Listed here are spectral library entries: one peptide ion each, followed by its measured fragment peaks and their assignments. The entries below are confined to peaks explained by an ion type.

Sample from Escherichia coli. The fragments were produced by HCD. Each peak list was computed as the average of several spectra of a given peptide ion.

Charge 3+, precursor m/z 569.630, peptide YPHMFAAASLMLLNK
```
(120.081, 76) [immonium F]
(129.103, 58) [y1-H2O]
(130.087, 13) [y1-NH3]
(136.076, 100) [immonium Y]
(147.113, 28) [y1]
(212.103, 18) [internal AAS-H2O]
(214.119, 32) [internal AAA]
(230.114, 29) [internal AAS]
(244.130, 50) [y2-NH3]
(261.156, 73) [y2]
(332.164, 14) [internal SLM]
(341.221, 12) [internal LLN]
(374.241, 49) [y3]
(487.325, 59) [y4]
(584.262, 19) [internal PHMFA]
(618.367, 93) [y5]
(655.302, 30) [internal PHMFAA]
(676.298, 12) [b5]
(731.457, 22) [y6]
(747.328, 24) [b6]
(818.349, 28) [b7]
(818.489, 23) [y7]
(958.427, 29) [b9-H2O]
(976.433, 15) [b9]
```
Estimated confidence: secure

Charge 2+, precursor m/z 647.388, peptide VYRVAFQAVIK
```
(101.072, 17) [immonium Q]
(120.082, 22) [immonium F]
(129.103, 100) [y1-H2O]
(130.087, 35) [y1-NH3]
(136.077, 42) [immonium Y]
(147.114, 71) [y1]
(260.198, 46) [y2]
(419.241, 9) [b3]
(432.744, 21) [b7++]
(468.260, 27) [b8++]
(864.481, 12) [b7]
(907.523, 9) [a8]
(935.515, 57) [b8]
(1006.590, 25) [a9]
(1034.583, 58) [b9]
(1119.671, 14) [a10]
(1147.671, 19) [b10]
```
Estimated confidence: secure

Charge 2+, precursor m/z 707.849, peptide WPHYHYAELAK
```
(110.072, 60) [immonium H]
(129.103, 68) [y1-H2O]
(130.087, 30) [y1-NH3]
(136.077, 20) [immonium Y]
(147.114, 60) [y1]
(159.093, 25) [immonium W]
(200.141, 10) [y2-H2O]
(218.152, 39) [y2]
(235.121, 22) [internal PH]
(256.146, 10) [a2]
(266.127, 8) [b2-H2O]
(284.141, 9) [b2]
(331.237, 16) [y3]
(403.191, 9) [b3-H2O]
(421.199, 10) [b3]
(497.755, 9) [y8++]
(531.315, 10) [y5]
(542.739, 14) [b8++]
(557.282, 7) [y9-H2O++]
(566.287, 100) [y9++]
(614.813, 35) [y10++]
(694.381, 17) [y6]
(698.846, 12) [precursor-H2O++]
(699.341, 32) [precursor-NH3++]
(831.442, 45) [y7]
(994.506, 35) [y8]
(1084.472, 9) [b8]
(1131.565, 18) [y9]
```
Estimated confidence: secure

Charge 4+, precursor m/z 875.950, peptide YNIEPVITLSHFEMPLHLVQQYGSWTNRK
```
(243.134, 11) [internal IE]
(250.119, 9) [a2]
(261.087, 17) [b2-NH3]
(278.114, 100) [b2]
(310.213, 9) [internal PVI]
(357.177, 7) [internal NIE]
(391.198, 18) [b3]
(411.261, 7) [internal PVIT]
(520.241, 7) [b4]
(808.928, 13) [y13++]
(848.439, 16) [y7]
(891.457, 9) [y22+++]
(913.989, 10) [y15++]
(929.148, 9) [y23+++]
(979.511, 10) [y16++]
(994.523, 47) [y25+++]
(1011.500, 15) [y8]
(1037.532, 9) [y26+++]
(1044.027, 8) [y17++]
(1044.534, 13) [y17++ iso1]
(1139.557, 15) [y9]
(1186.096, 12) [y19++]
(1186.593, 19) [y19++ iso1]
(1229.613, 20) [y20++]
(1336.677, 15) [y22++]
(1366.696, 21) [y11]
(1479.771, 10) [y12]
```
Estimated confidence: secure

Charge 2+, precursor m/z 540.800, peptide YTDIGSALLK
```
(129.102, 15) [y1-H2O]
(130.086, 8) [y1-NH3]
(136.076, 100) [immonium Y]
(147.113, 15) [y1]
(237.123, 31) [a2]
(247.108, 6) [b2-H2O]
(260.197, 9) [y2]
(265.118, 10) [b2]
(362.136, 8) [b3-H2O]
(373.280, 5) [y3]
(380.147, 10) [b3]
(701.461, 10) [y7]
(816.482, 25) [y8]
(917.529, 12) [y9]
```
Estimated confidence: secure